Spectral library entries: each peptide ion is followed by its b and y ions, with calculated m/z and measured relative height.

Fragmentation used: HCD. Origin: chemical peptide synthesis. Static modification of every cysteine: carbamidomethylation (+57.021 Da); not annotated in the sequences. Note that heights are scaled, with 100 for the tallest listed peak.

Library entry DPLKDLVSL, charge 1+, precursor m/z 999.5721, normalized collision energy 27
781.445 100 b7; 682.377 50 b6; 884.545 32 y8; 454.266 27 b4; 569.293 24 b5;
868.477 21 b8; 326.171 20 b3; 674.408 13 y6; 213.087 7 b2

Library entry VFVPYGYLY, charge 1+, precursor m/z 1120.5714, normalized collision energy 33
247.144 100 b2; 775.366 81 y6; 295.165 29 y2; 346.213 11 b3; 874.435 10 y7;
443.265 6 b4; 663.350 6 b6; 826.413 5 b7; 678.313 4 y5; 458.229 4 y3;
515.250 3 y4; 182.081 3 y1; 939.497 2 b8

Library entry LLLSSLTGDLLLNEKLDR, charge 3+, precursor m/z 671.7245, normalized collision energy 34
227.175 100 b2; 837.457 50 y15++; 693.883 41 y12++; 887.495 37 y7; 774.410 36 y6;
893.999 34 y16++; 175.119 29 y1; 1285.711 26 y11; 643.359 23 y11++; 1000.579 22 y8;
793.941 21 y14++; 1386.759 19 y12; 750.425 17 y13++; 1113.663 11 y9; 403.230 11 y3;
557.335 10 y9++; 340.259 9 b3; 660.367 9 y5; 531.325 8 y4; 290.146 7 y2;
500.793 7 y8++; 1228.690 7 y10; 614.848 4 y10++

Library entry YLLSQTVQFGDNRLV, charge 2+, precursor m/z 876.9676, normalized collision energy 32
277.155 100 b2; 948.490 54 y8; 501.314 50 y4; 1148.606 46 y10; 820.431 45 y7;
673.363 42 y6; 1363.696 41 y12; 1047.558 36 y9; 1276.664 18 y11; 1476.781 17 y13;
390.239 14 b3; 477.271 6 b4; 616.341 6 y5; 387.271 5 y3; 706.377 3 b6;
605.329 3 b5; 805.445 1 b7; 231.170 1 y2; 1589.865 1 y14; 933.504 1 b8;
638.836 1 y11++; 682.352 1 y12++

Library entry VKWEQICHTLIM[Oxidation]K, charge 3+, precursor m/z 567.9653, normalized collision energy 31
737.863 100 y11++; 228.171 31 b2; 147.113 30 y1; 294.148 28 y2; 644.823 17 y10++;
918.454 14 y7; 801.910 14 y12++; 621.364 13 y5; 758.423 13 y6; 407.232 11 y3;
580.302 9 y9++; 459.730 5 y7++; 414.250 5 b3; 520.316 5 y4; 1159.596 4 y9;
1031.538 4 y8; 1182.572 4 b9; 784.435 3 b6; 591.790 3 b9++; 648.332 3 b10++

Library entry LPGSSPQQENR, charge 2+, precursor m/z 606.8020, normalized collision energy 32
550.260 100 y10++; 771.374 24 y6; 1002.460 21 y9; 858.406 7 y7; 945.438 7 y8;
1099.513 6 y10; 386.191 6 y6++; 211.144 5 b2; 289.162 5 y2; 175.119 4 y1;
442.230 3 b5; 546.263 3 y4; 355.198 2 b4; 268.166 2 b3; 418.204 2 y3;
473.223 1 y8++; 429.707 1 y7++; 674.322 1 y5; 924.442 1 b9

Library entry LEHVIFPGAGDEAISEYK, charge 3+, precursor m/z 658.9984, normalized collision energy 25
739.414 100 b6; 618.791 93 y12++; 526.251 77 y4; 710.372 68 y6; 639.335 61 y5;
1011.463 60 y9; 592.345 54 b5; 482.766 37 b9++; 839.415 34 y7; 310.176 30 y2;
893.488 30 b8; 479.261 28 b4; 633.312 26 b12++; 447.248 24 b8++; 954.441 23 y8;
668.830 23 b13++; 1139.521 18 y11; 568.790 18 b11++; 964.525 16 b9; 692.325 13 y13++;
511.277 13 b10++; 380.193 11 b3; 1082.500 10 y10; 439.219 10 y3; 147.113 9 y1;
418.737 8 b7++; 541.754 8 y10++; 1021.547 7 b10; 1336.653 6 b13; 1136.573 5 b11;
725.372 5 b14++; 1236.574 5 y12; 477.724 3 y8++; 506.235 3 y9++; 768.888 2 b15++;
420.211 2 y7++; 320.171 2 y5++; 370.211 2 b6++; 836.466 2 b7; 1265.616 1 b12;
243.134 1 b2; 833.410 1 b16++; 931.452 1 y17++; 355.690 1 y6++; 914.941 1 b17++;
866.931 1 y16++; 296.676 1 b5++; 1449.737 1 b14

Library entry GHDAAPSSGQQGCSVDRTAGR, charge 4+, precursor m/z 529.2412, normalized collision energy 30
539.757 100 y10++; 603.786 88 y11++; 452.189 73 b5; 696.326 32 y13++; 667.815 23 y12++;
783.358 21 y15++; 739.842 19 y14++; 511.246 12 y9++; 636.274 12 b7; 431.230 11 y8++;
275.124 11 b6++; 554.925 11 y16+++; 381.152 11 b4; 723.306 10 b8; 780.327 8 b9;
549.242 5 b6; 518.726 5 b11++; 195.088 4 b2; 390.667 4 b9++; 175.119 4 y1

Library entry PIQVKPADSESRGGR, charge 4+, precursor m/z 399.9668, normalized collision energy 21
516.247 100 y10++; 500.602 78 y14+++; 462.908 74 y13+++; 344.500 70 y10+++; 339.203 30 b3;
266.651 27 y5++; 211.144 23 b2; 374.688 21 y7++; 467.720 19 y9++; 533.282 15 b10++;
438.271 14 b4; 420.221 11 y12+++; 432.202 9 y8++; 580.294 7 y11++